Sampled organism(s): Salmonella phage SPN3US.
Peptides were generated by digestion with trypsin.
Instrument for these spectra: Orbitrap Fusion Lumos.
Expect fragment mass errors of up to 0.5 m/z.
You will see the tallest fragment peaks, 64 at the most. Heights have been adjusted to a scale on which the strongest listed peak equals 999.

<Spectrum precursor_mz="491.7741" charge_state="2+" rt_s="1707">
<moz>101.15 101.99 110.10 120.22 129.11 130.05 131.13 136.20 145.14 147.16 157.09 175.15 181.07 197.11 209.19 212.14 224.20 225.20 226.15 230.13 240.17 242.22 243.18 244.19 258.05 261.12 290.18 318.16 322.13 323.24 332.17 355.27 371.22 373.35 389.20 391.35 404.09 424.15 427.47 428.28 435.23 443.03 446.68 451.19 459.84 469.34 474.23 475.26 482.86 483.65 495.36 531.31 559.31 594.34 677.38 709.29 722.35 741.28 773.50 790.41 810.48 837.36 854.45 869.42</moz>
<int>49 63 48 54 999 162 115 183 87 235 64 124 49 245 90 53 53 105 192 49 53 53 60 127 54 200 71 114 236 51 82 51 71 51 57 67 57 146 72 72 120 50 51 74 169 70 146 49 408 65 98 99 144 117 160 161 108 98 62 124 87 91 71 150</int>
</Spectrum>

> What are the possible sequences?
1. KLM[Oxidation]AVYNK | 99%

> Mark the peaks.
101.15 = a1+, 129.11 = y1-H2O+, 147.16 = y1+, 224.20 = b2-H2O+, 225.20 = b2-NH3+, 242.22 = b2+, 243.18 = y2-H2O+, 244.19 = y2-NH3+, 261.12 = y2+, 371.22 = b3-H2O+, 389.20 = b3+, 424.15 = y3+, 482.86 = parent-H2O++, 531.31 = a5+, 559.31 = b5+, 594.34 = y5+, 722.35 = b6+, 741.28 = y6+, 837.36 = y7-NH3+, 854.45 = y7+

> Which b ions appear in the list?
b2, b3, b5 and b6.

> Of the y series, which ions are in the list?
y1, y2, y3, y5, y6 and y7.

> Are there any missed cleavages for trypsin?
The count is 1, after K1.